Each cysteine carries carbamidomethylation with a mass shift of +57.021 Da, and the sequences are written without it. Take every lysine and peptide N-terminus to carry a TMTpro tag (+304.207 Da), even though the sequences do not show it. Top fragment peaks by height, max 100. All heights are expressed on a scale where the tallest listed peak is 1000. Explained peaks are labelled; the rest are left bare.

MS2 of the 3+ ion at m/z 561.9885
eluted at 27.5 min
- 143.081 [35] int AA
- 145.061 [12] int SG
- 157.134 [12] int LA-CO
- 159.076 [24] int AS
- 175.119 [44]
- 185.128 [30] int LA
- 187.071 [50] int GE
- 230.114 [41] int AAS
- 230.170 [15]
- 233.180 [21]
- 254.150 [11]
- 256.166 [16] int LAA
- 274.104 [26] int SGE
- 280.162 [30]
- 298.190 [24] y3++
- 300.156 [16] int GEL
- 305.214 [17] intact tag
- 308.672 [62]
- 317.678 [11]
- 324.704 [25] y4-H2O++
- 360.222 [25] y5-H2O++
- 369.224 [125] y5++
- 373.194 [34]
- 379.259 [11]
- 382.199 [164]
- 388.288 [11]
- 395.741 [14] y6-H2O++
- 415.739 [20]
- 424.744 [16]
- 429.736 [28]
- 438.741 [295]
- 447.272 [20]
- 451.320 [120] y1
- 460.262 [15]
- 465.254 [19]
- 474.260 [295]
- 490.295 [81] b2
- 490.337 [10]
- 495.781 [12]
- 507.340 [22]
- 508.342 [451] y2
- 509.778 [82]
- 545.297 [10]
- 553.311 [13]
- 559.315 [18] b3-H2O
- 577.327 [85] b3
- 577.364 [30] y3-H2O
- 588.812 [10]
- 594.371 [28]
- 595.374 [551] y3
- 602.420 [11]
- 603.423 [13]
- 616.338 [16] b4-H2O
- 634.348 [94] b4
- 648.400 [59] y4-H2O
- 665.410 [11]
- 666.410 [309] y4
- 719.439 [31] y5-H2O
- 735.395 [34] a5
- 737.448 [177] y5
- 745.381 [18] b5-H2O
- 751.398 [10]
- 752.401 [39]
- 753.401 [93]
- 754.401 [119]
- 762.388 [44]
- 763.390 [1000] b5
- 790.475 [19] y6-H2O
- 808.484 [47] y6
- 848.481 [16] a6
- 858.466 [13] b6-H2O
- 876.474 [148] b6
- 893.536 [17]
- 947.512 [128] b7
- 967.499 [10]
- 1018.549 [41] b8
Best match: GQSGELAAASGK (prob. 0.99)
Formula: C59[13C]14H124N16[15N]4O24; Calculated mass: 1682.9448 Da; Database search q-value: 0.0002; Organism: Mus musculus; Order not fixed by the main ion series: G1-Q2

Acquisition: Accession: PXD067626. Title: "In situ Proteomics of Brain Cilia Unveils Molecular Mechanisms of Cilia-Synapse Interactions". Species sampled: Mus musculus. Recorded for this sample: extract: streptavidin-enriched biotinylated proteins; fraction: fraction 5. Proteins were subjected to digestion with trypsin. The experiment used HCD for fragmentation.